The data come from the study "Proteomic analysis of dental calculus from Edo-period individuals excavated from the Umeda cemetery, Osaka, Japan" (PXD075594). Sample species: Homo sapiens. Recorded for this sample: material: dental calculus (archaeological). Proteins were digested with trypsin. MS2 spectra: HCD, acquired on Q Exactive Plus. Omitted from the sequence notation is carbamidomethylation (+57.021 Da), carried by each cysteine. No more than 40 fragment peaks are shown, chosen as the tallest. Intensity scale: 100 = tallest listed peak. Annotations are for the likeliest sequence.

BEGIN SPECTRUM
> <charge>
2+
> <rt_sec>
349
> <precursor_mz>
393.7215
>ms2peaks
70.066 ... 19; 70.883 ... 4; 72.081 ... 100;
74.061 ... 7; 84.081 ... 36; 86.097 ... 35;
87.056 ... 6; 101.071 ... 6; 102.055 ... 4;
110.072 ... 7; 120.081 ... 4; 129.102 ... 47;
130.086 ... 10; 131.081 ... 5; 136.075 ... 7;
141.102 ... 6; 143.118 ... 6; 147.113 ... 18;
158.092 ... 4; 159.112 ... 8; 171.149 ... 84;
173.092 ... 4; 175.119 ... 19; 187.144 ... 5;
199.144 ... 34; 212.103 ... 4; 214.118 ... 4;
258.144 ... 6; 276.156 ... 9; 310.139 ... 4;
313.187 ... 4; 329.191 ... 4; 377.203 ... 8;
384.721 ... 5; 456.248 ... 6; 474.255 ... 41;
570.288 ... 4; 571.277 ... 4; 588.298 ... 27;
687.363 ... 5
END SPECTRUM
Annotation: P immonium at 70.066, V immonium at 72.081, T immonium at 74.061, K-17 immonium at 84.081, N immonium at 87.056, y1-18 at 129.102, y1-17 at 130.086, y1 at 147.113, a2 at 171.149, b2 at 199.144, NP internal at 212.103, VN internal at 214.118, y2-18 at 258.144, y2 at 276.156, b3 at 313.187, y3 at 377.203, y4-18 at 456.248, y4 at 474.255, y5-18 at 570.288, y5-17 at 571.277, y5 at 588.298, y6 at 687.363
Possible peptides:
1) VVNPTQ(deam)K (99%)
Mods: deamidation on Q6 | Precursor mass error: +0.2 ppm | Intensity explained: 78% | Cleavages seen: 6 of 6 | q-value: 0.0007 | Observed mass: 785.428 Da | Order taken from the database: none